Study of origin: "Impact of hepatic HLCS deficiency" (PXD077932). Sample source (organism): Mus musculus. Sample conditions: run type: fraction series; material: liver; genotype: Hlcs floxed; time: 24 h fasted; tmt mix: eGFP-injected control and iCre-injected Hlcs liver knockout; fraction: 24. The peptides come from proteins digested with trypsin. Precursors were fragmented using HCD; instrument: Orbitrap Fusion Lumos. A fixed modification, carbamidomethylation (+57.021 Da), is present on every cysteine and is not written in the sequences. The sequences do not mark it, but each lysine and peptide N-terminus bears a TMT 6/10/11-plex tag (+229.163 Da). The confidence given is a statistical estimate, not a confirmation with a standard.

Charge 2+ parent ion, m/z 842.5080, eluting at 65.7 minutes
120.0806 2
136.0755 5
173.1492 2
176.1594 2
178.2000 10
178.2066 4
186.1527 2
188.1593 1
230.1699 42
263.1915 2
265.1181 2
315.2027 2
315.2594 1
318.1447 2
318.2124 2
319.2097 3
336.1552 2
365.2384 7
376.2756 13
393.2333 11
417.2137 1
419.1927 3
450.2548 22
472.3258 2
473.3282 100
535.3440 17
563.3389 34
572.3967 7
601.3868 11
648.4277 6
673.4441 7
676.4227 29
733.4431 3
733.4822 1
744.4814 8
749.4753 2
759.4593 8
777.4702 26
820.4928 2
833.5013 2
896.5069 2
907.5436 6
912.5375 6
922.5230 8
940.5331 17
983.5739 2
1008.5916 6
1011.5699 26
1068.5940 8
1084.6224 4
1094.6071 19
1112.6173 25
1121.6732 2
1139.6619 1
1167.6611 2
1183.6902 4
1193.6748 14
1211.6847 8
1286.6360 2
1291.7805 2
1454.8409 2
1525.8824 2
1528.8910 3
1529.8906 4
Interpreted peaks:
y1: 376.28
y2: 473.33
y3: 572.40
y4: 673.44
y5: 744.48
y6: 907.54
y7: 1008.59
y8: 1121.67
y10: 1291.78
b1: 393.23
b2: 450.25
b3: 563.34
b4: 676.42
b5: 777.47
b6: 940.53
b7: 1011.57
b8: 1112.62
b9: 1211.68
b5-H2O: 759.46
b6-H2O: 922.52
b8-H2O: 1094.61
b9-H2O: 1193.67
a1: 365.24
a3: 535.34
a4: 648.43
a5: 749.48
a6: 912.54
a7: 983.57
a8: 1084.62
a9: 1183.69
precursor-H2O²⁺: 833.50
int. TY: 265.12
int. TYA-H2O: 318.14
int. TYA: 336.16
imm. Y: 136.08
tag ion: 230.17
Peptide candidates:
* YGLLTYATVPK - 99%
Elemental formula: C75[13C]8H132N14[15N]2O20 | Backbone bonds with an ion: 10 of 10 | Observed mass: 1683.001 Da | Order taken from the database: none